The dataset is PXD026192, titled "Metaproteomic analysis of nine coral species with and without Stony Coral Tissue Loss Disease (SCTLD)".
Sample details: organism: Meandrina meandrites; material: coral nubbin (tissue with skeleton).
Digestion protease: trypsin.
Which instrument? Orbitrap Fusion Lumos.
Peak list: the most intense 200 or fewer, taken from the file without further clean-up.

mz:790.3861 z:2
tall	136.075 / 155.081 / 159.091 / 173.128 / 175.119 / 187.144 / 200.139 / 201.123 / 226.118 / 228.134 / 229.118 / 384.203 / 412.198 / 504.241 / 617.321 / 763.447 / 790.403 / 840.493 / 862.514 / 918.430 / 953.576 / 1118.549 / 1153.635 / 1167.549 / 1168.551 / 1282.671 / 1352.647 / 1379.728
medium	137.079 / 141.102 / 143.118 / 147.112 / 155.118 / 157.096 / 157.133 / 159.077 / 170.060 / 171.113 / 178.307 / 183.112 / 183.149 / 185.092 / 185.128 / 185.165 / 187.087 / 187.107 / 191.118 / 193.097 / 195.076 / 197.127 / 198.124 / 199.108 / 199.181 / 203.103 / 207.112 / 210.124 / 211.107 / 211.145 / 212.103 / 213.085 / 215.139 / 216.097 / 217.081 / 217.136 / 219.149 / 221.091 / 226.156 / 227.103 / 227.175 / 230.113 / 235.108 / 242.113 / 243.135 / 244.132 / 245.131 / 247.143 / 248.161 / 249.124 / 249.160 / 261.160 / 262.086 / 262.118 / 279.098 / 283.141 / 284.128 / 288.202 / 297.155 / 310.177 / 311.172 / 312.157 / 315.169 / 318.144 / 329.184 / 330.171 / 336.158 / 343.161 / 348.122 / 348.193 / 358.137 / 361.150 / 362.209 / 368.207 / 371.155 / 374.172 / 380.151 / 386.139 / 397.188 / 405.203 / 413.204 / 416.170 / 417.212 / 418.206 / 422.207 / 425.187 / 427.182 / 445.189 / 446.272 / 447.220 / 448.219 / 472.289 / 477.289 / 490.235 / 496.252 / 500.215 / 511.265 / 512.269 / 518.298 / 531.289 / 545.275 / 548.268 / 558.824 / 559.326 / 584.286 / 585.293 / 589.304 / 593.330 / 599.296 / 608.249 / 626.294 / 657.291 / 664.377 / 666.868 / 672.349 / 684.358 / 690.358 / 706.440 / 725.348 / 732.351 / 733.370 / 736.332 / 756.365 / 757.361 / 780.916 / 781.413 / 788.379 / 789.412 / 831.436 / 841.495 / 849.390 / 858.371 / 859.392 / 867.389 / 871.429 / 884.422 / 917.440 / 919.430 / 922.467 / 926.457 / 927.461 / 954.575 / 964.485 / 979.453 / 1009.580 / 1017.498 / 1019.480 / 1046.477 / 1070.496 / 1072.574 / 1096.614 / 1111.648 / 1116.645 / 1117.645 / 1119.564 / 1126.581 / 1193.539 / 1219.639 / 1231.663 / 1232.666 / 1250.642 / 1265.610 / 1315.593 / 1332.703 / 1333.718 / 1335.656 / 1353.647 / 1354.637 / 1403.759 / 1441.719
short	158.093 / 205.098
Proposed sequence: NISFTVWDIGGQDK
Confidence: probable, 90%
Molecular formula: C71H106N18O23 | Monoisotopic mass: 1578.7678 Da | Bond coverage: 11 of 13 | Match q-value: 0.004 | Stretches of unproven order: G11-D13
Labelled peaks: 147.112: y1, 447.220: y4, 504.241: y5, 617.321: y6, 732.351: y7, 918.430: y8, 1017.498: y9, 1118.549: y10, 1265.610: y11, 1352.647: y12, 733.370: y13++, 228.134: b2, 315.169: b3, 210.124: b2-H2O, 211.107: b2-NH3, 297.155: b3-H2O, 545.275: b5-H2O, 200.139: a2, 343.161: int(DIGG), 348.193: int(ISF), 358.137: int(GGQD), 159.091: imm(W), 448.219: y4 isotope, 919.430: y8 isotope, 1353.647: y12 isotope